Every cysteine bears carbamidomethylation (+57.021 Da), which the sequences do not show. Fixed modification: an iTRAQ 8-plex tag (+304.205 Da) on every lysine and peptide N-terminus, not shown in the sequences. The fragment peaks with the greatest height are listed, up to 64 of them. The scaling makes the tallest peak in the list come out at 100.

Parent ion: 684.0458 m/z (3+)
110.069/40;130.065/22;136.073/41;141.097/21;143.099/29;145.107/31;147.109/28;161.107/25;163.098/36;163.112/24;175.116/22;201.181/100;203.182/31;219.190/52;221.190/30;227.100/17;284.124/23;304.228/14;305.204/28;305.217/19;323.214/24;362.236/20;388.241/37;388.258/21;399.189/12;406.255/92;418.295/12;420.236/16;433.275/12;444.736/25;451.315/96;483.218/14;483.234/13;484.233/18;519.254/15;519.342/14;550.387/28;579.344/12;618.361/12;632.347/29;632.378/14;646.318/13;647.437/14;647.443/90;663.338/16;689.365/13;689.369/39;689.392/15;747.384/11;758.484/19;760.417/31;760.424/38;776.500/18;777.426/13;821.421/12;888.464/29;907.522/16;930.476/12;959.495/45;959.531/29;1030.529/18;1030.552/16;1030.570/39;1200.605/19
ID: TPEGAQAALMEPVK
Probability correct: 99%
Mods: only the fixed ones
Precursor error: -11.4 ppm
Intensity explained: 28%
Measured neutral mass: 2049.116 Da
Assigned peaks: 451.315: y1; 550.387: y2; 647.437: y3; 907.522: y5; 406.255: b1; 632.347: b3; 689.369: b4; 760.417: b5; 888.464: b6; 959.495: b7; 1030.552: b8; 758.484: y4-18; 284.124: int PEG; 483.218: int PEGAQ

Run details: Sample source (organism): Arachis hypogaea. The sample: run type: fraction series; material: shell; extract: high-pH reversed-phase peptide fraction; itraq channels: mixed treatment conditions. Peptides were produced with trypsin as the protease. What were the spectra measured on? TripleTOF 5600.